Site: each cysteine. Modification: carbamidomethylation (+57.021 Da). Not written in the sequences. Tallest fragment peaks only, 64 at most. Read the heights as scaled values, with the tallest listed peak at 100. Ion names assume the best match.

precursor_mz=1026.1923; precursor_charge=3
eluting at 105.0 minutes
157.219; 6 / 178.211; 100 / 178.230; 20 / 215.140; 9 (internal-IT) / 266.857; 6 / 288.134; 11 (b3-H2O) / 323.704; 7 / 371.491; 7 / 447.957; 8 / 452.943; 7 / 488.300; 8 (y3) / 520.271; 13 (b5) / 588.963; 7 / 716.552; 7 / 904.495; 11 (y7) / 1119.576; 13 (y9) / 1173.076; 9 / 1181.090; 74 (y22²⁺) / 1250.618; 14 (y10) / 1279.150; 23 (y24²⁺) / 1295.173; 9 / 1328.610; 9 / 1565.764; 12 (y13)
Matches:
- ASFITPVPGGVGPMTVAMLMQSTVESAK(+114.04)R, 0.90
Molecular formula: C133H222N36O41S3 | Calculated mass: 3075.5555 Da | Precursor mass error: -0.2 ppm | Explained intensity: 48% | Bonds covered: 7 of 28 | Protein: C-1-tetrahydrofolate synthase, cytoplasmic (MTHFD1, P11586) | Species: Homo sapiens

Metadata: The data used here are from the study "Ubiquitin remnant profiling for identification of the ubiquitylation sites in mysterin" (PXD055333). The sample was taken from Homo sapiens. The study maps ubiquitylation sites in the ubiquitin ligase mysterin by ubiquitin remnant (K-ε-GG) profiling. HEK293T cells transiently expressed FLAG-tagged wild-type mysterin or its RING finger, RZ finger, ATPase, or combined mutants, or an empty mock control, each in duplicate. Recorded for this sample: strain: HEK293T; material: cells; genotype: mysterin RING finger mutant (H4014N) overexpression; extract: K-ε-GG ubiquitin remnant peptide enrichment. Protease used: trypsin. Fragmentation by HCD; spectra measured on Orbitrap Fusion Lumos.